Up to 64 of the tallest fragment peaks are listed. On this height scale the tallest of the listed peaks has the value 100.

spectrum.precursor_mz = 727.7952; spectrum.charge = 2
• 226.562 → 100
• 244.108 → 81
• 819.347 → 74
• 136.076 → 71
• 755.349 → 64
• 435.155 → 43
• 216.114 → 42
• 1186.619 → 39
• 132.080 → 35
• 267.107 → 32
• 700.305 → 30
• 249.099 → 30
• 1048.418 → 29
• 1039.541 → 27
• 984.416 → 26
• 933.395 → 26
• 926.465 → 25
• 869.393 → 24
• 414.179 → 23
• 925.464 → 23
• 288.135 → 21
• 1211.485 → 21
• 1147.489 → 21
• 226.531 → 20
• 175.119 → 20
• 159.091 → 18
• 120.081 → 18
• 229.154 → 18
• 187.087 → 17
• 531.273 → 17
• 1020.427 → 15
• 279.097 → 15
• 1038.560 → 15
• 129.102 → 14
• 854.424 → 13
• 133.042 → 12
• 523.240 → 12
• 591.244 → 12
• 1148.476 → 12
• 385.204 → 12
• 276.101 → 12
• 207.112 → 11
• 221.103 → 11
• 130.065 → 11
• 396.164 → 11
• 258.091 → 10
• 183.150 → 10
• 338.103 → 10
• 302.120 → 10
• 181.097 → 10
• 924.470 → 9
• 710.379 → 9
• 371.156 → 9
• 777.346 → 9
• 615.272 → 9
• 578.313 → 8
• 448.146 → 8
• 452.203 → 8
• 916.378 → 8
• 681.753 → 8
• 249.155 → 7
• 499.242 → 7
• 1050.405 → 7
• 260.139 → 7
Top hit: GWYDNPMRPGM(ox)D - 99%
Mods: oxidation on M11 | Elemental formula: C62H87N17O20S2 | Error: +0.3 ppm | Share of listed intensity explained: 43% | Backbone bonds with an ion: 6 of 11 | Protein match: ABC transporter substrate-binding protein (CBS1_09695, A0ABX5QTY2) | Species: Fervidobacterium changbaicum | Precursor neutral mass: 1453.576 Da | Cleavage: one end was not made by the enzyme | Order not fixed by the main ion series: G1-W2, P6-R8, G10-D12
Peak annotations:
- b2, 244.11
- y7, 819.35
- immonium Y, 136.08
- y7-CH4SO, 755.35
- y4, 435.16
- a2, 216.11
- y9, 1048.42
- y9-CH4SO, 984.42
- y8, 933.40
- y8-CH4SO, 869.39
- y10, 1211.49
- y10-CH4SO, 1147.49
- immonium W, 159.09
- b8, 1020.43
- internal PMR, 385.20
- y3, 338.10
- y4-CH4SO, 371.16
- y8-NH3, 916.38
- internal NPMR, 499.24

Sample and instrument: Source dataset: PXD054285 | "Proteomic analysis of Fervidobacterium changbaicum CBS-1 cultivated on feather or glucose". The sample comes from Fervidobacterium changbaicum. The sample: strain: CBS-1; genome: CP026721. The peptides result from digestion with trypsin. The mass spectrometer used for acquisition was Orbitrap Exploris 480.